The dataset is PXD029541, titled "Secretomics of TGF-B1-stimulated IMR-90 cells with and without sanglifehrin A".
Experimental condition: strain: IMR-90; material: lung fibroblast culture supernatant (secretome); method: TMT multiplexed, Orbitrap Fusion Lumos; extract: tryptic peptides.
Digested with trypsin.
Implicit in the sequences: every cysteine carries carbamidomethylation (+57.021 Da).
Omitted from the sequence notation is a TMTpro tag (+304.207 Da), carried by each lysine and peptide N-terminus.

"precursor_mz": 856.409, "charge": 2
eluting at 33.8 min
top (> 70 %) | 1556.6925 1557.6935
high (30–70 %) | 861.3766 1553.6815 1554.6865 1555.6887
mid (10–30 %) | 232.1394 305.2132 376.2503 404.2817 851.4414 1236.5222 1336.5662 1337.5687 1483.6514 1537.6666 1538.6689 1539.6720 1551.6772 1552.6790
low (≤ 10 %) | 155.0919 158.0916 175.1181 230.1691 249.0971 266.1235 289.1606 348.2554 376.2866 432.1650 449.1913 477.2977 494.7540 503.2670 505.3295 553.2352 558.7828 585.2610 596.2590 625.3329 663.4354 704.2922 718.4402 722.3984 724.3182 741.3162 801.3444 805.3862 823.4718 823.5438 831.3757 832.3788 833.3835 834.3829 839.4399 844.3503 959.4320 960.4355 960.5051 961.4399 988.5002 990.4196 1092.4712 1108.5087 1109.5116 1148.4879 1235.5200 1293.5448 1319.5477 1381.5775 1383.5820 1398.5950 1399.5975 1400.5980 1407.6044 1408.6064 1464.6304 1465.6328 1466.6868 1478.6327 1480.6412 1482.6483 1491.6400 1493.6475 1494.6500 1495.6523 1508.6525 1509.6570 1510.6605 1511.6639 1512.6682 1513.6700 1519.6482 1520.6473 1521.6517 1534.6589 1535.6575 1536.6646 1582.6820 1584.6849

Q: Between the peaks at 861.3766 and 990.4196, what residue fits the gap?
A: The spacing comes out at 129.0430. That corresponds to glutamate (E), residue mass 129.0426.

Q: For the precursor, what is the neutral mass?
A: 1710.803 Da. Working: subtract the proton mass 1.00728 from the m/z, then multiply by 2.

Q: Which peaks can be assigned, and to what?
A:
- y7, 861.38
- b6, 851.44
- y12 13C, 1337.57
- y2, 232.14
- b1, 376.25
- intact tag, 305.21
- y11 13C, 1236.52
- y12, 1336.57
- y11, 1235.52
- y5, 596.26
- y10, 1148.49
- y7-NH3, 844.35
- y6, 724.32
- y1, 175.12
- a1, 348.26
- y4-NH3, 432.17
- y4, 449.19
- y8, 990.42
- b5, 722.40
- y1-NH3, 158.09
- y3, 289.16
- b7, 988.50
- b2, 477.30
- y12-NH3, 1319.55
- a7, 960.51
- b8²⁺, 558.78
- b7²⁺, 494.75

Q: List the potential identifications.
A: ATSGTEHQFCGGR
Confidence: 99%

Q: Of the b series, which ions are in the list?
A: b1, b2, b5, b6, b7 and b8.

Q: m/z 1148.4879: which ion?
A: m/z 1148.4879, ion y10, the last 10 residues (GTEHQFCGGR), charge 1+.

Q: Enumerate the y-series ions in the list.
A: y1, y2, y3, y4, y5, y6, y7, y8, y10, y11 and y12.

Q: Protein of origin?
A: Procollagen C-endopeptidase enhancer 1 (PCOLCE, Q15113), residues 150 to 162.